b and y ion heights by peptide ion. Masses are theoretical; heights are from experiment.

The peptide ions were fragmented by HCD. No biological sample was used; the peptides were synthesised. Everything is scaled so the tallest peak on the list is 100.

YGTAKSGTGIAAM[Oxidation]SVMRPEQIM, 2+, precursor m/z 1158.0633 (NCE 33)
* [322.140,100.0] (b3)
* [393.177,50.9] (b4)
* [521.272,45.6] (b5)
* [608.304,68.4] (b6)
* [617.296,21.1] (y5)
* [665.325,26.3] (b7)
* [766.373,45.6] (b8)
* [773.397,28.1] (y6)
* [904.438,21.1] (y7)
* [936.479,42.1] (b10)
* [961.978,31.6] (y18²⁺)
* [1026.996,21.1] (b20²⁺)
* [1308.611,42.1] (y11)
* [1379.648,75.4] (y12)
* [1549.754,35.1] (y14)
* [1707.823,26.3] (y16)
* [1794.855,47.4] (y17)

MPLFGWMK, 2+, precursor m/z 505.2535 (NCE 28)
* [147.113,5.0] (y1)
* [229.101,5.0] (b2)
* [278.153,3.0] (y2)
* [342.185,9.0] (b3)
* [391.207,2.0] (y6²⁺)
* [439.733,100.0] (y7²⁺)
* [464.233,1.0] (y3)
* [521.254,12.0] (y4)
* [668.323,33.0] (y5)
* [732.354,4.0] (b6)
* [781.407,32.0] (y6)
* [878.459,64.0] (y7)

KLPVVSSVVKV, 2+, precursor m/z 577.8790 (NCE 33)
* [118.086,13.8] (y1)
* [242.186,41.4] (b2)
* [246.181,44.8] (y2)
* [345.250,10.3] (y3)
* [457.289,100.0] (y9²⁺)
* [513.832,6.9] (y10²⁺)
* [531.350,6.9] (y5)
* [618.382,20.7] (y6)
* [711.440,3.4] (b7)
* [717.451,34.5] (y7)
* [810.508,10.3] (b8)
* [816.519,10.3] (y8)
* [909.577,13.8] (b9)
* [913.572,93.1] (y9)
* [1026.656,6.9] (y10)

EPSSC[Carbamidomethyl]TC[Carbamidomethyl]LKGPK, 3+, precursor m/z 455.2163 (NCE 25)
* [147.113,2.0] (y1)
* [244.166,1.0] (y2)
* [301.187,5.0] (y3)
* [351.702,3.0] (y6²⁺)
* [402.226,17.0] (y7²⁺)
* [429.282,2.0] (y4)
* [482.241,42.0] (y8²⁺)
* [525.757,43.0] (y9²⁺)
* [542.366,2.0] (y5)
* [569.273,100.0] (y10²⁺)
* [617.800,2.0] (y11²⁺)
* [702.397,3.0] (y6)
* [803.444,5.0] (y7)
* [963.475,2.0] (y8)

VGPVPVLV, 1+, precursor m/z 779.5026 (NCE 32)
* [231.170,22.0] (y2)
* [254.150,26.0] (b3)
* [330.239,2.0] (y3)
* [353.218,19.0] (b4)
* [427.292,100.0] (y4)
* [450.271,11.0] (b5)
* [526.360,1.0] (y5)
* [549.340,14.0] (b6)
* [623.413,5.0] (y6)
* [662.424,12.0] (b7)
* [680.434,2.0] (y7)

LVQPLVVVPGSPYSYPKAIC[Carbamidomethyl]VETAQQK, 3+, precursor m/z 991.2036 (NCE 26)
* [213.160,17.0] (b2)
* [275.171,3.0] (y2)
* [341.218,27.0] (b3)
* [403.230,2.0] (y3)
* [438.271,4.0] (b4)
* [474.267,2.0] (y4)
* [551.355,4.0] (b5)
* [575.315,4.0] (y5)
* [650.424,9.0] (b6)
* [686.866,2.0] (y12²⁺)
* [704.357,3.0] (y6)
* [749.492,5.0] (b7)
* [848.560,3.0] (b8)
* [941.972,7.0] (y16²⁺)
* [963.456,4.0] (y8)
* [985.488,2.0] (y17²⁺)
* [1013.999,3.0] (y18²⁺)
* [1062.525,100.0] (y19²⁺)
* [1076.541,3.0] (y9)
* [1112.059,29.0] (y20²⁺)
* [1147.578,2.0] (y10)
* [1161.594,27.0] (y21²⁺)
* [1211.128,11.0] (y22²⁺)
* [1267.670,3.0] (y23²⁺)
* [1316.196,30.0] (y24²⁺)
* [1372.725,9.0] (y12)
* [1622.821,1.0] (y14)
* [1882.937,2.0] (y16)

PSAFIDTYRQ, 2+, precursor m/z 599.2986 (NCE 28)
* [147.076,5.0] (y1)
* [185.092,48.0] (b2)
* [256.129,48.0] (b3)
* [303.178,5.0] (y2)
* [403.198,52.0] (b4)
* [466.241,12.0] (y3)
* [516.282,20.0] (b5)
* [526.264,19.0] (b9²⁺)
* [567.289,38.0] (y4)
* [631.309,8.0] (b6)
* [682.315,100.0] (y5)
* [795.400,89.0] (y6)
* [942.468,71.0] (y7)
* [1013.505,80.0] (y8)
* [1051.521,5.0] (b9)
* [1100.537,76.0] (y9)

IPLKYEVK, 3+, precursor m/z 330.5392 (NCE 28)
* [147.113,42.0] (y1)
* [211.144,27.0] (b2)
* [246.181,54.0] (y2)
* [333.695,6.0] (y5²⁺)
* [375.224,16.0] (y3)
* [390.237,23.0] (y6²⁺)
* [438.763,66.0] (y7²⁺)
* [538.287,67.0] (y4)
* [666.382,100.0] (y5)
* [779.466,67.0] (y6)

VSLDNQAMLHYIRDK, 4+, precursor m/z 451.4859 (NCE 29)
* [147.113,15.0] (y1)
* [187.108,34.0] (b2)
* [262.140,3.0] (y2)
* [415.219,20.0] (b4)
* [416.227,74.0] (y6²⁺)
* [418.241,11.0] (y3)
* [472.769,40.0] (y7²⁺)
* [529.262,15.0] (b5)
* [531.325,22.0] (y4)
* [538.289,73.0] (y8²⁺)
* [573.808,100.0] (y9²⁺)
* [637.837,15.0] (y10²⁺)
* [657.320,11.0] (b6)
* [694.388,71.0] (y5)
* [694.859,35.0] (y11²⁺)
* [752.372,94.0] (y12²⁺)
* [831.447,53.0] (y6)
* [944.531,24.0] (y7)
* [1075.572,9.0] (y8)
* [1146.609,4.0] (y9)

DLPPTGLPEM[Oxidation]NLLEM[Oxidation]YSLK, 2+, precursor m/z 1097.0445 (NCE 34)
* [147.113,27.3] (y1)
* [229.118,29.1] (b2)
* [260.197,21.8] (y2)
* [326.171,12.7] (b3)
* [347.229,32.7] (y3)
* [423.224,3.6] (b4)
* [510.292,25.5] (y4)
* [581.293,54.5] (b6)
* [657.328,25.5] (y5)
* [694.377,27.3] (b7)
* [750.360,21.8] (y12²⁺)
* [786.370,21.8] (y6)
* [899.454,16.4] (y7)
* [934.463,9.1] (y16²⁺)
* [982.989,100.0] (y17²⁺)
* [1012.538,5.5] (y8)
* [1126.581,7.3] (y9)
* [1273.617,1.8] (y10)
* [1499.712,12.7] (y12)

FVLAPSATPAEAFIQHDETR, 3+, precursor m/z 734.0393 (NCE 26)
* [247.144,32.0] (b2)
* [276.167,3.0] (y2)
* [360.228,28.0] (b3)
* [405.209,2.0] (y3)
* [431.265,10.0] (b4)
* [520.236,2.0] (y4)
* [657.295,3.0] (y5)
* [707.341,20.0] (y12²⁺)
* [757.865,7.0] (y13²⁺)
* [785.354,5.0] (y6)
* [793.384,3.0] (y14²⁺)
* [836.900,5.0] (y15²⁺)
* [885.426,100.0] (y16²⁺)
* [898.438,3.0] (y7)
* [920.945,21.0] (y17²⁺)
* [977.487,16.0] (y18²⁺)
* [1045.506,4.0] (y8)
* [1116.543,3.0] (y9)
* [1245.586,2.0] (y10)
* [1413.676,14.0] (y12)
* [1514.723,1.0] (y13)

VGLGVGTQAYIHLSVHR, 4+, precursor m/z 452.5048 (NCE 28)
* [157.097,28.0] (b2)
* [175.119,33.0] (y1)
* [270.181,3.0] (b3)
* [312.178,13.0] (y2)
* [327.203,27.0] (b4)
* [342.194,5.0] (y8³⁺)
* [374.714,72.0] (y6²⁺)
* [411.246,9.0] (y3)
* [426.271,12.0] (b5)
* [431.256,27.0] (y7²⁺)
* [483.293,9.0] (b6)
* [498.278,55.0] (y4)
* [512.788,40.0] (y8²⁺)
* [548.307,100.0] (y9²⁺)
* [611.362,54.0] (y5)
* [612.336,41.0] (y10²⁺)
* [662.860,10.0] (y11²⁺)
* [691.370,37.0] (y12²⁺)
* [748.421,50.0] (y6)
* [769.415,16.0] (y14²⁺)
* [861.505,16.0] (y7)
* [1024.569,11.0] (y8)
* [1095.606,3.0] (y9)

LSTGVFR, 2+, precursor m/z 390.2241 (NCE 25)
* [175.119,6.0] (y1)
* [201.123,28.0] (b2)
* [239.642,1.0] (y4²⁺)
* [290.166,7.0] (y5²⁺)
* [322.187,12.0] (y2)
* [333.682,1.0] (y6²⁺)
* [421.256,11.0] (y3)
* [478.277,50.0] (y4)
* [579.325,100.0] (y5)
* [666.357,83.0] (y6)

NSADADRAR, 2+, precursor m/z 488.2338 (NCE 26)
* [175.119,36.0] (y1)
* [202.082,24.0] (b2)
* [246.156,14.0] (y2)
* [273.119,10.0] (b3)
* [294.664,100.0] (y5²⁺)
* [352.178,6.0] (y6²⁺)
* [387.696,9.0] (y7²⁺)
* [388.146,11.0] (b4)
* [402.257,49.0] (y3)
* [431.212,17.0] (y8²⁺)
* [574.210,20.0] (b6)
* [588.321,12.0] (y5)
* [730.311,6.0] (b7)
* [774.385,8.0] (y7)
* [801.349,12.0] (b8)